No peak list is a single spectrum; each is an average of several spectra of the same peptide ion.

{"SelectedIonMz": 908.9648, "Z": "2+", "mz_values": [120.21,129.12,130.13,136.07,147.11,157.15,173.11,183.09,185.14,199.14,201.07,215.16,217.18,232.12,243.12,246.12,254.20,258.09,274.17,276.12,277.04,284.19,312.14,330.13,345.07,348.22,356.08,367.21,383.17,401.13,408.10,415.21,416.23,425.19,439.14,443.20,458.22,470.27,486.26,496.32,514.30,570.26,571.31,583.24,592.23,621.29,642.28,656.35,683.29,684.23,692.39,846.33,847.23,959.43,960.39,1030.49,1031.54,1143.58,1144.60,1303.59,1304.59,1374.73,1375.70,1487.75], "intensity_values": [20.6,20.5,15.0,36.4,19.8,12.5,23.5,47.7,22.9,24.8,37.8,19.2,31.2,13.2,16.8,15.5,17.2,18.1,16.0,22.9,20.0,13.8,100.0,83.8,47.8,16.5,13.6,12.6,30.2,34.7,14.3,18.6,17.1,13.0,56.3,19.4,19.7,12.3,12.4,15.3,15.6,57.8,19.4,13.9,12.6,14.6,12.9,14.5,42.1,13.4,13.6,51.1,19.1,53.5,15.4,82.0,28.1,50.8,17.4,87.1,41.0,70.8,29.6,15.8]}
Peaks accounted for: y1 = 147.11, y2 = 276.12, y3 = 439.14, y4 = 570.26, y5 = 683.29, y6 = 846.33, y7 = 959.43, y8 = 1030.49, y9 = 1143.58, y10 = 1303.59, y11 = 1374.73, y12 = 1487.75, b2 = 201.07, b3 = 330.13, b4 = 443.20, b5 = 514.30, y1-H2O = 129.12, y2-H2O = 258.09, b2-H2O = 183.09, b3-H2O = 312.14, b4-H2O = 425.19, b5-H2O = 496.32, b6-H2O = 656.35, a2 = 173.11, a4 = 415.21, a5 = 486.26, Y immonium = 136.07, y4 iso1 = 571.31, y5 iso1 = 684.23, y6 iso1 = 847.23, y7 iso1 = 960.39, y8 iso1 = 1031.54, y9 iso1 = 1144.60, y10 iso1 = 1304.59, y11 iso1 = 1375.70
Rank 1: LSELAC(cam)LALYLMYEK
Confidence: 99%
PTMs: carbamidomethylation on C6
Chemical formula: C83H133N17O24S2
Monoisotopic mass: 1815.9151 Da
Explained intensity: 70%
Order not shown by the fragments: L1-S2

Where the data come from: The sample was obtained from Zea mays. Fragmentation: HCD. The fragment scans are low resolution (about ±0.5 m/z).